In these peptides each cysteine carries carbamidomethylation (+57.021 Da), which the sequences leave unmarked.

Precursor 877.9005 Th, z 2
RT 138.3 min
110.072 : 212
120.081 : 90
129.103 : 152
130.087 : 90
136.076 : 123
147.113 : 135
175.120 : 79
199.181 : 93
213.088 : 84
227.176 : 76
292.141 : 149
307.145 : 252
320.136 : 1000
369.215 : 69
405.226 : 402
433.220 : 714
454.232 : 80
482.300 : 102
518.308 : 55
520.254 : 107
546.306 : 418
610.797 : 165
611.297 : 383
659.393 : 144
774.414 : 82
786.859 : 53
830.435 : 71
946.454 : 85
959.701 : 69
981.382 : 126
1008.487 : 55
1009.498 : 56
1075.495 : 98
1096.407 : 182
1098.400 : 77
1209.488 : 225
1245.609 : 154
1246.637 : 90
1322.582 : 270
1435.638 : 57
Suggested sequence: [-17.0265]-QAHILLDCGEDNVCK
Confidence in the match: very high
Modified residues: cyclisation to pyroglutamate on the N-terminus; Matched intensity: 72%; Bond coverage: 9 of 14; Source protein: Integrin alpha-V (ITGAV, P06756); Position in protein: 619-633; Taxon: Homo sapiens; Order not shown by the fragments: Q1-A2, C8-D11, N12-V13
Interpreted peaks: 110.072 is imm H, 129.103 is y1-H2O, 130.087 is y1-NH3, 147.113 is y1, 199.181 is internal IL-CO, 227.176 is internal IL, 292.141 is a3, 307.145 is y2, 320.136 is b3, 405.226 is a4, 433.220 is b4, 518.308 is a5, 520.254 is y4, 546.306 is b5, 659.393 is b6, 774.414 is b7, 786.859 is y13^2+, 981.382 is y8, 1096.407 is y9, 1209.488 is y10, 1322.582 is y11, 1435.638 is y12

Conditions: Organism(s): Homo sapiens. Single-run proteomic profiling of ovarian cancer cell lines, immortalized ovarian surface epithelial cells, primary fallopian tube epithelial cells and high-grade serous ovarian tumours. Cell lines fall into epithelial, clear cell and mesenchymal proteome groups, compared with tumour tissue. The protease here was trypsin. Fragmentation mode: HCD.